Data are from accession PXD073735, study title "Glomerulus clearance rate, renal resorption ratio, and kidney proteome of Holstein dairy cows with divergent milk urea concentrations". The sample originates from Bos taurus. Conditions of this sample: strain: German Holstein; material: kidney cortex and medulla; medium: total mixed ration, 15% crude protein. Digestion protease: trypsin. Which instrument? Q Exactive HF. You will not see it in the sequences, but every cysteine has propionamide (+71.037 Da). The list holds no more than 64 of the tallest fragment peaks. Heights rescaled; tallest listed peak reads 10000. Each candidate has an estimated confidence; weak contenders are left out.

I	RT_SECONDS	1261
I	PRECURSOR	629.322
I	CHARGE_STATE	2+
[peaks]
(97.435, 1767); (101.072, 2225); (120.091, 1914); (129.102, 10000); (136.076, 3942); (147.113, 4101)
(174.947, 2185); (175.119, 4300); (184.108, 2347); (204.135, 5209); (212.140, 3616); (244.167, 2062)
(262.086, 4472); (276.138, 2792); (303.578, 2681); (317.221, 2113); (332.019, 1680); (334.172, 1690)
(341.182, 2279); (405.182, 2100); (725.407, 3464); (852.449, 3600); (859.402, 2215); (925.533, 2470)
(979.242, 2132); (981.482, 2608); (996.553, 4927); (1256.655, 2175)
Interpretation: NM[Oxidation]ASLGGHIVSR
Probability: 90%
Modified residues: oxidation on M2
Chemical formula: C51H88N18O17S
Calculated monoisotopic mass: 1256.6296 Da
Cleavages seen: 4 of 11
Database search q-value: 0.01
Measured neutral mass: 1256.629 Da
Residues the ladder does not order: N1-M2, S4-L5, G6-S11
Peak labels:
* 175.119 = y1
* 262.086 = b2
* 725.407 = y7
* 925.533 = y9
* 996.553 = y10